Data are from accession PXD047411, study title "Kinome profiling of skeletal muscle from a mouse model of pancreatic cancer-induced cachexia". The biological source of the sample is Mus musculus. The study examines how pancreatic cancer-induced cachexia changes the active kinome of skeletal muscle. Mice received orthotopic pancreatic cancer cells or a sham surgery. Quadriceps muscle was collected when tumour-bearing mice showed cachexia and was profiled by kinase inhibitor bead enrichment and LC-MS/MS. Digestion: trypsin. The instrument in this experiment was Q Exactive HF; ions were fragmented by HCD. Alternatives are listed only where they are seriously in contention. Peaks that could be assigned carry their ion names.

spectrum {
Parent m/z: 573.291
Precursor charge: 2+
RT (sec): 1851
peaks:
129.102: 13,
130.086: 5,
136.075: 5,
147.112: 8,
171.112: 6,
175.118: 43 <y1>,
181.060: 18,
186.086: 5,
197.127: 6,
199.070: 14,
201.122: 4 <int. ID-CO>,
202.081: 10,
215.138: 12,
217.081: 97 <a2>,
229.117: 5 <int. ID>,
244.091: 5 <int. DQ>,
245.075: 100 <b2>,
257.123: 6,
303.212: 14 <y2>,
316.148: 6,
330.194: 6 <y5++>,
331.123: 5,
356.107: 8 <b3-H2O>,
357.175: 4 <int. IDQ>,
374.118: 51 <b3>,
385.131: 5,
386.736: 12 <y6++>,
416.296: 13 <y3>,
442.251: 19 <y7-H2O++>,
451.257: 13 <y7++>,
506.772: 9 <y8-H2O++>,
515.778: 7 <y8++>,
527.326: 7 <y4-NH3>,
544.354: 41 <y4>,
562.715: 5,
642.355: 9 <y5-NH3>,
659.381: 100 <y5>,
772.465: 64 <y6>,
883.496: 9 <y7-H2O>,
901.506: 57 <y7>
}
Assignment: DEEIDQLKR - 99%
Cleavages seen: 8 of 8
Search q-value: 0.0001
Measured neutral mass: 1144.567 Da
Residues whose order the peaks leave open: none